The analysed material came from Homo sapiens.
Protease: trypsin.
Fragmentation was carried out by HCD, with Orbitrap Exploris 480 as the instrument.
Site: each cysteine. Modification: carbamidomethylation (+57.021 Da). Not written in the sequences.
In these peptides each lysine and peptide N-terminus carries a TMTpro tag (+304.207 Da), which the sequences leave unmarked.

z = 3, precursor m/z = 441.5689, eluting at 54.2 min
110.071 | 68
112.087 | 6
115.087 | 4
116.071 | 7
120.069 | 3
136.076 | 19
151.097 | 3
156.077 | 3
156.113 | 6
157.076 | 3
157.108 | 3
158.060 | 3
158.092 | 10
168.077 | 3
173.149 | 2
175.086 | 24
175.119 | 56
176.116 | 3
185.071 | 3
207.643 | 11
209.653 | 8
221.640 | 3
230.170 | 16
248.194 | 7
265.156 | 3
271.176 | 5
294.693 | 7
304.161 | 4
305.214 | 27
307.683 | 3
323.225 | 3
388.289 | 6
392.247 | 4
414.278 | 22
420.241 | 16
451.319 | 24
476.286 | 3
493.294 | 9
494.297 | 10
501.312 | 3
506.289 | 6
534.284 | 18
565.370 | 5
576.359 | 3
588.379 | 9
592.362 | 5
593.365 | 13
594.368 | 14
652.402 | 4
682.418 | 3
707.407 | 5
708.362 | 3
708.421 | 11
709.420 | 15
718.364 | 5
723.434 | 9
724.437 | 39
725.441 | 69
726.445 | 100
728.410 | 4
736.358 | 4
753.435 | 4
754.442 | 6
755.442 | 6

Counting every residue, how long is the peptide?
The peptide has 8 residues.

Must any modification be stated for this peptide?
No, there is none to report.

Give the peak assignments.
y1 +R (175.119); y4 +NIV (501.312); y6 +GC (718.364); b1^2+ +H (221.640); y1-H2O (157.108); y1-NH3 (158.092); a1 (414.278); imm H (110.071); imm R-NH3 (112.087); imm Y (136.076); whole tag (305.214)

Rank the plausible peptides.
HYGCNIVR [good]